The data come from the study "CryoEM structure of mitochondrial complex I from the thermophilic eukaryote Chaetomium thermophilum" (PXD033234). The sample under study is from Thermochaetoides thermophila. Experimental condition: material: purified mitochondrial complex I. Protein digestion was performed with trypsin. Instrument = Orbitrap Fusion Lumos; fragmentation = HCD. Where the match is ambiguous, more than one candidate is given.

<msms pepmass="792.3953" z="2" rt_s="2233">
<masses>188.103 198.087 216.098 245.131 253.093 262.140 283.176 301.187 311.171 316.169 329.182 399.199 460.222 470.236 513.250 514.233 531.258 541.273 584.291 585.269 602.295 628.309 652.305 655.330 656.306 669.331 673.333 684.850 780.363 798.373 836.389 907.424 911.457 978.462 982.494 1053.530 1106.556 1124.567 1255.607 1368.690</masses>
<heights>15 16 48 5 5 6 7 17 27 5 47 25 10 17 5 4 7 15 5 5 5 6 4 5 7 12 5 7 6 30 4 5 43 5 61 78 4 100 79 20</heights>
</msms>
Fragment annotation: 262.140 is y2 +DK, 399.199 is y3 +H, 470.236 is y4 +A, 541.273 is y5 +A, 669.331 is y6 +Q, 798.373 is y7 +E, 911.457 is y8 +L, 982.494 is y9 +A, 1053.530 is y10 +A, 1124.567 is y11 +A, 1255.607 is y12 +M, 628.309 is y12^2, 1368.690 is y13 +L, 684.850 is y13^2, 216.098 is b2 +NT, 329.182 is b3 +L, 460.222 is b4 +M, 531.258 is b5 +A, 602.295 is b6 +A, 673.333 is b7 +A, 652.305 is y6-17, 780.363 is y7-18, 1106.556 is y11-18, 198.087 is b2-18, 311.171 is b3-18, 513.250 is b5-18, 514.233 is b5-17, 584.291 is b6-18, 585.269 is b6-17, 656.306 is b7-17, 188.103 is a2, 301.187 is a3, 245.131 is int LM, 253.093 is int HD, 316.169 is int LMA
Best hit: NTLMAAALEQAAHDK, probability 0.99
PTMs: none | Elemental formula: C66H110N20O23S | Theoretical neutral mass: 1582.7773 Da | Precursor error: -0.8 ppm | Intensity explained: 97% | Bond coverage: 12 of 14 | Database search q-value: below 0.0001 | Source protein: NADH-ubiquinone oxidoreductase-like protein (CTHT_0009140, G0S086) | Measured neutral mass: 1582.776 Da | Order not shown by the fragments: N1-T2, D14-K15